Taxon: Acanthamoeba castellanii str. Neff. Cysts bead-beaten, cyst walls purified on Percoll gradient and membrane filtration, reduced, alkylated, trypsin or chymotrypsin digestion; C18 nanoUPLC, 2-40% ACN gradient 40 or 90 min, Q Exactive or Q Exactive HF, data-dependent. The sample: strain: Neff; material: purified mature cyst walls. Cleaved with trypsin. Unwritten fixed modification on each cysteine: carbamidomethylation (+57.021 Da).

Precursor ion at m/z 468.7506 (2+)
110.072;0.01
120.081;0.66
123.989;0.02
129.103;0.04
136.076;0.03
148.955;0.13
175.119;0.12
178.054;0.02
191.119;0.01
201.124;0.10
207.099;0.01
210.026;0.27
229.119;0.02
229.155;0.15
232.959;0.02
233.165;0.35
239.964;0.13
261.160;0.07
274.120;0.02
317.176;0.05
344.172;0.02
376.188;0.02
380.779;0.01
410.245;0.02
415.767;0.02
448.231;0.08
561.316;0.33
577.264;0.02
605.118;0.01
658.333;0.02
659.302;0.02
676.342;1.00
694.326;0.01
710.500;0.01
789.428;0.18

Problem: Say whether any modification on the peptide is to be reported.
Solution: Modifications to report: none.

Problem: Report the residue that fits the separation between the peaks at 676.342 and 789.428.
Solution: A difference of 113.086 is observed; it matches leucine or isoleucine (L/I), residue mass 113.084.

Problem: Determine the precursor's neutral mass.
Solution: From (m/z − 1.00728) × 2 we get 935.487 Da.

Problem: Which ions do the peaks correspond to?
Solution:
ion	m/z
y1	175.12
y3	448.23
y4	561.32
y5	676.34
y6	789.43
b2	261.16
b3	376.19
y2-17	344.17
y5-18	658.33
a2	233.17
internal-LS	201.12
internal-LD	229.12
internal-SW	274.12
imm(F)	120.08

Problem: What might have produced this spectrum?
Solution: FLDLSWR
Confidence in the match: 0.99

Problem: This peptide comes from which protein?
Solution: Transmembrane protein (ACA1_078480, L8GS80), residues 82 to 88.

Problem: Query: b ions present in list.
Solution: b2 and b3.

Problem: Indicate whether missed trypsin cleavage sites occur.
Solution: None.

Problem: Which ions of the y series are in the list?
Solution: y1, y3, y4, y5 and y6.